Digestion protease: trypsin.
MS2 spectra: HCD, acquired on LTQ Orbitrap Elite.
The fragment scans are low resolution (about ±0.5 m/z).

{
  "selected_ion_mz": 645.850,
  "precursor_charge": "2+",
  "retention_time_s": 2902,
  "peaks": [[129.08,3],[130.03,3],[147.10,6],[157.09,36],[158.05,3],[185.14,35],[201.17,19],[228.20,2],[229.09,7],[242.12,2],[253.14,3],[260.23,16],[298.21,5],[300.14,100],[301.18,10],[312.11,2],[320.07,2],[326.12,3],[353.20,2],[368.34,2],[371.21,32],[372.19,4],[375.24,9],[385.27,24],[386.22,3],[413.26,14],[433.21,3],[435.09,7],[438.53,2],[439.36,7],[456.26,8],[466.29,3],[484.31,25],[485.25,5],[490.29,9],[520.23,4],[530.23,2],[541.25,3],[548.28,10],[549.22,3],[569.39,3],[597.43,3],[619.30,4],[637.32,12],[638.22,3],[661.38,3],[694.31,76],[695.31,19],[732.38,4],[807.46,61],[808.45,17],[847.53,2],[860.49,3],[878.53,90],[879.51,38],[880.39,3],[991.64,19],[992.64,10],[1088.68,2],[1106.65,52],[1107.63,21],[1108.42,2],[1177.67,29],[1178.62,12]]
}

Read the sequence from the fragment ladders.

The neutral mass is 1289.685 Da for the 2+ precursor at m/z 645.850.

Series: y; read from: C-terminus; start: water plus a proton (19.018):
y1 147.10: +128.08 = K/Q
y2 260.23: +113.13 = L/I
y3 375.24: +115.01 = D
y4 490.29: +115.05 = D
y5 637.32: +147.03 = F
y6 694.31: +56.99 = G
y7 807.46: +113.15 = L/I
y8 878.53: +71.07 = A
y9 991.64: +113.11 = L/I
y10 1106.65: +115.01 = D
y11 1177.67: +71.02 = A
Interval from the last y ion to the full peptide (MH+): 113.02 = L/I

For the b series, read from the N-terminus and start from a proton (1.007):
b2 185.14: +184.13 = tentatively A + L/I, or P + S, order unknown
b3 300.14: +115.00 = D
b4 413.26: +113.12 = L/I
b5 484.31: +71.05 = A
b6 597.43: +113.12 = L/I

The matched peptide is IADIALGFDDLK, calculated mass 1289.687 Da. The masses do not tell L from I or K from Q, so that choice is not read from the ladders.

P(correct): 99%
Ions assigned: 129.08 is y1-H2O, 147.10 is y1, 157.09 is a2, 185.14 is b2, 242.12 is y2-H2O, 260.23 is y2, 300.14 is b3, 375.24 is y3, 385.27 is a4, 413.26 is b4, 456.26 is a5, 466.29 is b5-H2O, 484.31 is b5, 485.25 is b5 isotope, 490.29 is y4, 569.39 is a6, 597.43 is b6, 619.30 is y5-H2O, 637.32 is y5, 638.22 is y5 isotope, 694.31 is y6, 695.31 is y6 isotope, 807.46 is y7, 808.45 is y7 isotope, 860.49 is y8-H2O, 878.53 is y8, 879.51 is y8 isotope, 991.64 is y9, 992.64 is y9 isotope, 1088.68 is y10-H2O, 1106.65 is y10, 1107.63 is y10 isotope, 1177.67 is y11, 1178.62 is y11 isotope